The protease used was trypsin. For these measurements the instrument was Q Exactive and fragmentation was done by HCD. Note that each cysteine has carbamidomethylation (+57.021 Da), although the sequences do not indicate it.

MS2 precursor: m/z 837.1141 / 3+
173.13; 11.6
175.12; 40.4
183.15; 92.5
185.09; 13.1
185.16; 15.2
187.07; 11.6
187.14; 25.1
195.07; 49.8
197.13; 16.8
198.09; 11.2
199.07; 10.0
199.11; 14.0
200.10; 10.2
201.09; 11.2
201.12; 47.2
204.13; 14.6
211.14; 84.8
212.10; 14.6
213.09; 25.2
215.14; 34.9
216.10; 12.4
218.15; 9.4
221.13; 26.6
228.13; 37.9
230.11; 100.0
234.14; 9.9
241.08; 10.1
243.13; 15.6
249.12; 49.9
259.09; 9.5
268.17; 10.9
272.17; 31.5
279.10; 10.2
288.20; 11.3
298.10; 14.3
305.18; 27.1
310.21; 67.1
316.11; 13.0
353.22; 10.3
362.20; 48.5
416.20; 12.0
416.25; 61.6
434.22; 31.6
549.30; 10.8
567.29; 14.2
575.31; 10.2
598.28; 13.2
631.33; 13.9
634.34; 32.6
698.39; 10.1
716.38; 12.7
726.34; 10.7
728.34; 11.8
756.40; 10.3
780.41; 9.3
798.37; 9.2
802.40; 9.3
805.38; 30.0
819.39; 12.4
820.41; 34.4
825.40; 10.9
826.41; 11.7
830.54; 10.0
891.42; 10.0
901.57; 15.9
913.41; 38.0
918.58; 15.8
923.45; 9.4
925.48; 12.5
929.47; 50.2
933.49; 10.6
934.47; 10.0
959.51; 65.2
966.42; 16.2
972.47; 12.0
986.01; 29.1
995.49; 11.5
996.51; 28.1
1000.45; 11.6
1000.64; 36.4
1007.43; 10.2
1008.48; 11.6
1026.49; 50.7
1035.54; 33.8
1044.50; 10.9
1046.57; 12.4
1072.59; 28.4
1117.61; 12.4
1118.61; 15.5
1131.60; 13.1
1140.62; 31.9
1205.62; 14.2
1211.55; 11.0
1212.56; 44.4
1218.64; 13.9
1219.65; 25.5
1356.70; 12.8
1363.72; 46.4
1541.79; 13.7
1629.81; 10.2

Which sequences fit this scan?
#1 TQPIVLGTASADHTALLWSIETGK: 99%

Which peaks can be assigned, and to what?
204.13 -> y2+ | 212.10 -> b2-H2O+ | 213.09 -> b2-NH3+ | 230.11 -> b2+ | 305.18 -> y3+ | 310.21 -> PIV internal | 434.22 -> y4+ | 634.34 -> y6+ | 780.41 -> b16-NH3++ | 802.40 -> y7-H2O+ | 820.41 -> y7+ | 929.47 -> y18++ | 933.49 -> y8+ | 986.01 -> y19++ | 1035.54 -> y20++ | 1046.57 -> y9+ | 1117.61 -> y10+ | 1118.61 -> y10+ 13C | 1131.60 -> y22-H2O++ | 1140.62 -> y22++ | 1541.79 -> y14+
Probably mixed in: TPIGSFLGSLASQPATK (2+, m/z 837.96): 199.11 -> b2+ | 416.25 -> y4+ | 631.33 -> y6+ | 959.51 -> y10+ | 1072.59 -> y11+ | 1363.72 -> y14+